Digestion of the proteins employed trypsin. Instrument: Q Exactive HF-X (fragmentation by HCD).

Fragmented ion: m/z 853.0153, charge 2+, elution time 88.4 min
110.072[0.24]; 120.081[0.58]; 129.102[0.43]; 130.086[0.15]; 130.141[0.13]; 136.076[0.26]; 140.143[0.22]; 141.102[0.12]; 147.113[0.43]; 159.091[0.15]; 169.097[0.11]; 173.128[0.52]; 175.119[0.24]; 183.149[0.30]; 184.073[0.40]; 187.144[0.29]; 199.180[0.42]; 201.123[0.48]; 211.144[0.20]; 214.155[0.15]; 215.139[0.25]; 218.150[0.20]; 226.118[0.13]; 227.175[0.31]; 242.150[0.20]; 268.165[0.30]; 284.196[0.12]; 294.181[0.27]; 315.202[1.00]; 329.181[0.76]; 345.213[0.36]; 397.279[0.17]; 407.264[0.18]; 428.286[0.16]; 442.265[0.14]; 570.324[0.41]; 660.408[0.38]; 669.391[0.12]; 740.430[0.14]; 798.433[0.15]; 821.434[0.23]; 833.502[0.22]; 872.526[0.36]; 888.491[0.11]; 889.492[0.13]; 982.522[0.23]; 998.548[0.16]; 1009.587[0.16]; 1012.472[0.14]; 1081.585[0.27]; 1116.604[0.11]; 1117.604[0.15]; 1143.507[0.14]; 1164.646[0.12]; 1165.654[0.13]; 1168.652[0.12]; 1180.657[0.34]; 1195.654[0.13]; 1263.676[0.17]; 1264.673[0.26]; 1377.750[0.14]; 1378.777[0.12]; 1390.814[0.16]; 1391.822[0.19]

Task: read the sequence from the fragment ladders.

Converting the precursor at m/z 853.0153 (2+) to neutral mass gives 1704.016 Da.

From the C-terminus, the y series, with water plus one proton (19.018) as its origin:
y1 147.113: +128.095 = K
y2 218.150: +71.037 = A
y3 315.202: +97.052 = P
y4 428.286: +113.084 = L/I
y ion 872.526: +444.240 = a gap that this step does not resolve
y ion 1009.587: +137.061 = H
y ion 1195.654: +186.067 = W
Final y -> MH+: 509.37 = a gap that this step does not resolve

b ions, from the N-terminus, starting at a proton (1.007):
b2 227.175: +226.168 = tentatively L/I + L/I
b4 397.279: +170.104 = a gap that may be A + V, or G + L/I (this step gives no order)
b ion 833.502: +436.223 = a gap that this step does not resolve
b ion 1164.646: +331.144 = a gap that this step does not resolve
b ion 1390.814: +226.168 = tentatively L/I + L/I
Step from the last b ion to MH+ less water: 296.20 = a gap that this step does not resolve

Joining the ladders at b 397.279 and y 1195.654: 113.10 = L/I
Joining the ladders at b 1164.646 and y 428.286: 113.10 = L/I

These singly charged ions give only part of the sequence: <gap 226.168><gap 170.104>LWH<gap 331.144>LLPAK. Leu and Ile weigh the same, so both are written L.

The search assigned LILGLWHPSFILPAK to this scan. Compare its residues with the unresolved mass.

226.168 Da is LI, whose residues add up to 226.168.
170.104 Da is LG, whose residues add up to 170.106.
331.144 Da is PSF, whose residues add up to 331.153.
Peptide mass: 1704.013 Da (calculated).

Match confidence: 0.98
Explained peaks: 110.072 H immonium, 120.081 F immonium, 129.102 y1-H2O+, 130.086 y1-NH3+, 147.113 y1+, 159.091 W immonium, 199.180 a2+, 201.123 y2-NH3+, 218.150 y2+, 227.175 b2+, 284.196 int. ILG, 315.202 y3+, 397.279 b4+, 428.286 y4+, 833.502 b7+, 872.526 y8+, 1009.587 y9+, 1164.646 b10+, 1165.654 b10+ isotope, 1195.654 y10+, 1390.814 b12+, 1391.822 b12+ isotope